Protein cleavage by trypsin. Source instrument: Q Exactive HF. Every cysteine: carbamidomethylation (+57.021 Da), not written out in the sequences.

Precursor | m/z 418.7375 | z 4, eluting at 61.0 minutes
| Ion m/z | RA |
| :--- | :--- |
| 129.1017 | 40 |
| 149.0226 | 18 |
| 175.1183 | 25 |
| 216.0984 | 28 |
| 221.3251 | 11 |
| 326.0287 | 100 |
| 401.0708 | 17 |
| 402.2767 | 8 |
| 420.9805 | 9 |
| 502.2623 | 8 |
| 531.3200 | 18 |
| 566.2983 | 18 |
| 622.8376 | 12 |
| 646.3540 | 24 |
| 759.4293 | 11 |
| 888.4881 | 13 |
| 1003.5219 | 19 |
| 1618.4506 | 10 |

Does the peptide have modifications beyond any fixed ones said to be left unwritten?
Nope.

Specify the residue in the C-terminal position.
Arginine [R].

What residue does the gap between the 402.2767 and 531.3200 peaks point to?
Gap 129.0433: glutamate (E), residue mass 129.0426.

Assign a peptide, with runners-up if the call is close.
VSQIIKDELDEVKR
Posterior probability: 99%
Also possible: -

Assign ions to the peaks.
int. SQ at 216.10; y1 at 175.12; y5 at 646.35; y8 at 1003.52; y9++ at 566.30; y4 at 531.32; y7 at 888.49; y10++ at 622.84; y6 at 759.43; y3 at 402.28; y8++ at 502.26

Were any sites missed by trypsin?
2 found, after K6 and K13.